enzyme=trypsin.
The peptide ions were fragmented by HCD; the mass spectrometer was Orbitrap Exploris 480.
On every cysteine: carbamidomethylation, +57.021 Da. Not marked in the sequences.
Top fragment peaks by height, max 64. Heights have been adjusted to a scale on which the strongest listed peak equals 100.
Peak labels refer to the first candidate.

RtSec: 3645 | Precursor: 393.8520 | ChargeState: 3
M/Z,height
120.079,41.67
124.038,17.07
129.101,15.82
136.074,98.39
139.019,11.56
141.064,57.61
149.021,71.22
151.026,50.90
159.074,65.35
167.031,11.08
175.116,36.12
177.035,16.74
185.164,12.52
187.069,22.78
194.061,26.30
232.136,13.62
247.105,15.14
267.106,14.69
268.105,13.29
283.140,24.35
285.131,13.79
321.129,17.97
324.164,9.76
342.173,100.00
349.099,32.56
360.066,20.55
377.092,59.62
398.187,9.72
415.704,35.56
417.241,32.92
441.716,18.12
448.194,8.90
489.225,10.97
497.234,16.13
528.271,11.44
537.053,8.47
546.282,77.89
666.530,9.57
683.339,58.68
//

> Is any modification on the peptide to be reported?
No reportable modification.

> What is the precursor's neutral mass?
The neutral mass is 1178.534 Da, from (m/z − 1.00728) × 3.

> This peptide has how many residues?
9 residues long.

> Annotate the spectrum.
175.116 y1 +R, 417.241 y3 +LE, 546.282 y4 +E, 683.339 y5 +H, 342.173 y5^2, 415.704 y6^2 +F, 497.234 y7^2 +Y, 187.069 b2 +GE, 528.271 y4-18, 159.074 a2, 267.106 internal-HE, 285.131 internal-FH, 448.194 internal-YFH, 120.079 Imm-F, 136.074 Imm-Y

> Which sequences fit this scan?
GEYFHELER
Conf.: 0.99
Other contenders: none in contention